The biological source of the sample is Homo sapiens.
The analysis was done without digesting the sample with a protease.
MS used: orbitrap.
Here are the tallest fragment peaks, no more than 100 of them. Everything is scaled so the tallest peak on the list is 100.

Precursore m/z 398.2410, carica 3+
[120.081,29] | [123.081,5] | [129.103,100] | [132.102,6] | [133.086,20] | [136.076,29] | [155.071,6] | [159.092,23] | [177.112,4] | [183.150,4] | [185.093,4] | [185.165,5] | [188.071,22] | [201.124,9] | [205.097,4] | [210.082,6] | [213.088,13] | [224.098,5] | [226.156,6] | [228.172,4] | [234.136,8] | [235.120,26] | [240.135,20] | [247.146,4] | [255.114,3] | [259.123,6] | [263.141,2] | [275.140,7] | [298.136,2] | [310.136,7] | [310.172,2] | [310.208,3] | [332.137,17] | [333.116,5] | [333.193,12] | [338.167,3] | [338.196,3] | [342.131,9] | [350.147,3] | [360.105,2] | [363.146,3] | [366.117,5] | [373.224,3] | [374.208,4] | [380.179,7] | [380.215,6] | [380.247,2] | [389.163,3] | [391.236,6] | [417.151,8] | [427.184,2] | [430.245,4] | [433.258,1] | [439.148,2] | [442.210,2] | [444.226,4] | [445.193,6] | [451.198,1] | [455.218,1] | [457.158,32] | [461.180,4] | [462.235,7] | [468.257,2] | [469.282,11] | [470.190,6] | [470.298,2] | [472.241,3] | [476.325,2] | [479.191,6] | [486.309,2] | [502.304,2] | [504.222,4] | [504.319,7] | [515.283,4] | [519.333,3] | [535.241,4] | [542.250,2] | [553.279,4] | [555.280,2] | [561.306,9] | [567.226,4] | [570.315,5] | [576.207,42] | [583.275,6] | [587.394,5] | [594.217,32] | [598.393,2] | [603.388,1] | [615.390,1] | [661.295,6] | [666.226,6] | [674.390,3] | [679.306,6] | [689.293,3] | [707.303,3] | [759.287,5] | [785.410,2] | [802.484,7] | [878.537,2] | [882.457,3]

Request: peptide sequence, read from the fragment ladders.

Precursor (3+) at m/z 398.2410: neutral mass 1191.701 Da.

Reading from the C-terminal end, the y series starts at water plus a proton (19.018):
y1 205.097: +186.079 = W
y2 333.193: +128.096 = K
y3 462.235: +129.042 = E
y4 561.306: +99.071 = V
y5 674.390: +113.084 = L/I
y6 802.484: +128.094 = K
Subtracting the last y ion from MH+: 390.22 = a stretch of undetermined residues

Stepping through the b ions from the N-terminus, beginning from a proton (1.007):
b? 391.236: +390.229 = a stretch of undetermined residues
b? 519.333: +128.097 = K

From these steps alone: {390.229}KLVEKW. L is written for L/I.

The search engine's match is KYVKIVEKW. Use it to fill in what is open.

390.229 Da is KYV, whose residues add up to 390.227.
Total: 1191.702 Da calculated, 1191.701 Da from the precursor.

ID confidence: 0.99
Fragment matches: y(1)+ at 205.097; y(2)+ at 333.193; y(3)+ at 462.235; y(4)+ at 561.306; y(5)+ at 674.390; y(6)+ at 802.484; b(3)+ at 391.236; b(4)+ at 519.333; y(3)-H2O+ at 444.226; b(2)-NH3+ at 275.140; b(3)-H2O+ at 373.224; b(3)-NH3+ at 374.208; b(4)-NH3+ at 502.304; b(5)-NH3+ at 615.390; Y immonium at 136.076; W immonium at 159.092